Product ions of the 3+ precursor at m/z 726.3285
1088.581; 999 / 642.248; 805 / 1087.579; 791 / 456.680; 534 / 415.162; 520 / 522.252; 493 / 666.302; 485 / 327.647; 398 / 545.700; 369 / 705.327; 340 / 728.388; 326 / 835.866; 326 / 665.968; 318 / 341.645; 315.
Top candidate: GRGGGHC(+57.02)M(+15.99)TC(+57.02)PIVRDPIDY
P(correct): 90%
Also possible: none close
Modifications: carbamidomethylation on C7, oxidation on M8 and carbamidomethylation on C10; Chemical formula: C89H141N29O29S3; Explained intensity: 62%; Bonds covered: 5 of 18; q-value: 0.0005; Observed mass: 2175.964 Da; Residues the ladder does not order: G1-H6, T9-C10, P11-D15, P16-Y19
Peak annotations:
1088.581; 999 <y9 isotope> / 642.248; 805 <unassigned> / 1087.579; 791 <y9> / 456.680; 534 <b9-18^2+> / 415.162; 520 <b8^2+> / 522.252; 493 <b6> / 666.302; 485 <unassigned> / 327.647; 398 <unassigned> / 545.700; 369 <b10^2+> / 705.327; 340 <unassigned> / 728.388; 326 <unassigned> / 835.866; 326 <b15^2+> / 665.968; 318 <unassigned> / 341.645; 315 <b7^2+>.

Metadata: Experimental condition: material: biological traces on historical clothing; extract: SDS-PAGE single band, trypsin digest. Enzymatic digestion was performed using trypsin. Instrument = Orbitrap Astral.